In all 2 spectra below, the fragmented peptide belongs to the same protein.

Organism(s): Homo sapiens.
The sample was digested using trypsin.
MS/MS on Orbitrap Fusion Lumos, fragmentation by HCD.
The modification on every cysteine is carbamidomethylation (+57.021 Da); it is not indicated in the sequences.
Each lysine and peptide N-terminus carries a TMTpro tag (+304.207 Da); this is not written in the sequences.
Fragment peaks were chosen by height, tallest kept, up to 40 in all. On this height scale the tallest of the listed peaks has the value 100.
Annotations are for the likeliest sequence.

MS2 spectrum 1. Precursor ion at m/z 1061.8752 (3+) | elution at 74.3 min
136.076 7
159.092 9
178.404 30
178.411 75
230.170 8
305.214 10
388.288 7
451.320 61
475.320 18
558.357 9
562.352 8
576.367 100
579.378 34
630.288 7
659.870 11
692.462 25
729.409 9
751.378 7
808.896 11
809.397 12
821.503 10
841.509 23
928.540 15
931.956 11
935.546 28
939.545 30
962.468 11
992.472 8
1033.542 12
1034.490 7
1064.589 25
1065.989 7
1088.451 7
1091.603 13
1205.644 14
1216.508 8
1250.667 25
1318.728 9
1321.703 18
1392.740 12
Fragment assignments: immonium Y 136.08, immonium W 159.09, whole tag 305.21, y1 451.32, b2 475.32, b3-H2O 558.36, y2-NH3 562.35, b3 576.37, y2 579.38, int PPASYN 630.29, y3 692.46, y4 821.50, b6 841.51, b7 928.54, y5 935.55, y6 1064.59, b8 1091.60, b9 1205.64, y7 1250.67, b10 1318.73, y8 1321.70, y9 1392.74
Likeliest peptide: GLTPPASYNLDDDQAAWENELQK
Certainty: 99%

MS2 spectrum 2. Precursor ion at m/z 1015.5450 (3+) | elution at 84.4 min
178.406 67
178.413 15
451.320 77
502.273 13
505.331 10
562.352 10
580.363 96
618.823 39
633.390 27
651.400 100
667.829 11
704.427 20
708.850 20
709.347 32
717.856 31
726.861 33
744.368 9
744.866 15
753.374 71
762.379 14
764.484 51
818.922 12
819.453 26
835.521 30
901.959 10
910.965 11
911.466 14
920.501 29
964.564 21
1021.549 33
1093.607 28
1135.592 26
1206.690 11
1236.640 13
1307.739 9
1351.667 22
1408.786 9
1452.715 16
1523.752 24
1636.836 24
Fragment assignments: y1 451.32, b2 505.33, y2-H2O 562.35, y2 580.36, b3 633.39, y3 651.40, b4 704.43, y4 764.48, b5 819.45, y5 835.52, b6 920.50, y6 964.56, b7 1021.55, y7 1093.61, b8 1135.59, y8 1206.69, b9 1236.64, y9 1307.74, b10 1351.67, y10 1408.79, b11 1452.72, b12 1523.75, b13 1636.84
Likeliest peptide: SLQADTTNTDTALTTLEEALAEK
Certainty: 99%

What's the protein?
ELKS/Rab6-interacting/CAST family member 1 (ERC1, Q8IUD2).

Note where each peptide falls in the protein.
SLQADTTNTDTALTTLEEALAEK (603-625), GLTPPASYNLDDDQAAWENELQK (1044-1066).

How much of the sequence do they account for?
46 out of 1116 residues (4%).